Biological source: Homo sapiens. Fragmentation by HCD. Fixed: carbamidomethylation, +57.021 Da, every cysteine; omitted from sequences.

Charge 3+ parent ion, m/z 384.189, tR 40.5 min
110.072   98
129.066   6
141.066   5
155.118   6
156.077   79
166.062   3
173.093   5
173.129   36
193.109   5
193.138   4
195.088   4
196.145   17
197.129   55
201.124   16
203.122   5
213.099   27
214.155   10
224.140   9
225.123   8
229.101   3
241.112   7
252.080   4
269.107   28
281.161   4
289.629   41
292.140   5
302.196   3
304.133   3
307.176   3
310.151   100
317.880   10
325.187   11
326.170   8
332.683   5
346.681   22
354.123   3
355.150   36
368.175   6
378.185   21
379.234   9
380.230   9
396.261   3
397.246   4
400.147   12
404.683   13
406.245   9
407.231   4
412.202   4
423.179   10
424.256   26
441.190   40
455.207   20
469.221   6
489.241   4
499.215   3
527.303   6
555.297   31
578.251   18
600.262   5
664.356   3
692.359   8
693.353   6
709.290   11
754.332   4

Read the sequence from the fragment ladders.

The precursor's neutral mass is 1149.545 Da, given m/z 384.189 and charge 3+.

The y series goes from the C-terminus, and its starting value is water plus a proton (19.018):
y1 156.077: +137.059 = H
y2 213.099: +57.022 = G
y3 310.151: +97.052 = P
y4 441.190: +131.039 = M
y5 578.251: +137.061 = H
y6 709.290: +131.039 = M
From the final y ion to the whole peptide (MH+): 441.26 = a gap, left open

That gives (441.26 Da)MHMPGH; these steps do not settle the rest.

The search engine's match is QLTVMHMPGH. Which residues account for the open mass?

441.26 Da is QLTV, whose residues add up to 441.259.
Whole peptide: calculated 1149.542 Da, measured 1149.545.

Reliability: secure, 99%
Assignments: 110.072 is imm. H; 156.077 is y1; 173.129 is int. TV-CO; 195.088 is y2-H2O; 201.124 is int. TV; 213.099 is y2; 214.155 is a2; 224.140 is b2-H2O; 225.123 is b2-NH3; 229.101 is int. MP; 241.112 is int. MH-CO; 269.107 is int. MH; 289.629 is y5(2+); 292.140 is y3-H2O; 310.151 is y3; 325.187 is b3-H2O; 326.170 is b3-NH3; 346.681 is b6-H2O(2+); 355.150 is y6(2+); 368.175 is int. VMH; 378.185 is parent-H2O(3+); 400.147 is int. MHM; 404.683 is y7(2+); 412.202 is b7-H2O(2+); 423.179 is y4-H2O; 424.256 is b4-H2O; 441.190 is y4; 455.207 is y8(2+); 469.221 is int. TVMH; 489.241 is b9-H2O(2+); 499.215 is int. VMHM; 555.297 is b5-H2O; 578.251 is y5; 692.359 is b6-H2O; 709.290 is y6